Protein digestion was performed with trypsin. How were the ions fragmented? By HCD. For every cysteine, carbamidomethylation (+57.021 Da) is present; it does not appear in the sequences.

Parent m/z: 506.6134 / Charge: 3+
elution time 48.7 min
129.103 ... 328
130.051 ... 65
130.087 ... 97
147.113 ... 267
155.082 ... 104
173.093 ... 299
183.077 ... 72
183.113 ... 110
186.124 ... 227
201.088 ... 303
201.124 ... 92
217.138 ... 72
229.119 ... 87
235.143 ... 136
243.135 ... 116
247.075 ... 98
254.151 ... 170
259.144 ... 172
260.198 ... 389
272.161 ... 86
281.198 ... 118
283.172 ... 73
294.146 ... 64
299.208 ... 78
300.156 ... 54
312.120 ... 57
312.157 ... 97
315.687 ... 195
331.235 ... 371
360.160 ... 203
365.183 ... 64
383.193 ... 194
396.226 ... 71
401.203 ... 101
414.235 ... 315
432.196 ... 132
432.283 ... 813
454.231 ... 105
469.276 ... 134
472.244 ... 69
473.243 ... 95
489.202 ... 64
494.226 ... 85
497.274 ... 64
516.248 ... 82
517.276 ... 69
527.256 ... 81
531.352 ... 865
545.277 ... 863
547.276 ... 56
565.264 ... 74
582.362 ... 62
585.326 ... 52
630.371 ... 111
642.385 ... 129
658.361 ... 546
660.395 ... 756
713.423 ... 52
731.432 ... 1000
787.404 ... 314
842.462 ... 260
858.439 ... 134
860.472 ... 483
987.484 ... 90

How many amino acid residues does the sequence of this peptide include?
14 residues in total.

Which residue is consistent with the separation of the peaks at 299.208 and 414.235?
They sit 115.027 apart, and that matches aspartate (D) (residue mass 115.027).

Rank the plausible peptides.
GKIDMLQ[+0.9840]AEVTALK
Confidence: almost certain

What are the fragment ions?
731.432 [y7+], 531.352 [y5+], 545.277 [b5+], 432.283 [y4+], 660.395 [y6+], 658.361 [b6+], 860.472 [y8+], 260.198 [y2+], 331.235 [y3+], 129.103 [y1-H2O+], 414.235 [b4+], 787.404 [b7+], 201.088 [int. Q[+0.9840]A], 173.093 [int. TA], 147.113 [y1+], 842.462 [y8-H2O+], 186.124 [b2+], 360.160 [int. IDM], 254.151 [int. VTA-H2O], 858.439 [b8+], 642.385 [y6-H2O+], 281.198 [b3-H2O+], 243.135 [int. LQ[+0.9840]], 183.113 [int. VT-H2O], 155.082 [int. TA-H2O], 401.203 [int. AEVT], 247.075 [int. DM], 130.087 [y1-NH3+], 473.243 [int. IDML], 201.124 [int. VT], 987.484 [b9+], 229.119 [int. ID], 272.161 [int. VTA], 299.208 [b3+], 396.226 [b4-H2O+], 489.202 [int. DMLQ[+0.9840]], 300.156 [int. AEV], 713.423 [y7-H2O+]

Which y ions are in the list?
y1, y2, y3, y4, y5, y6, y7 and y8.

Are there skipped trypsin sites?
1 skipped, after K2.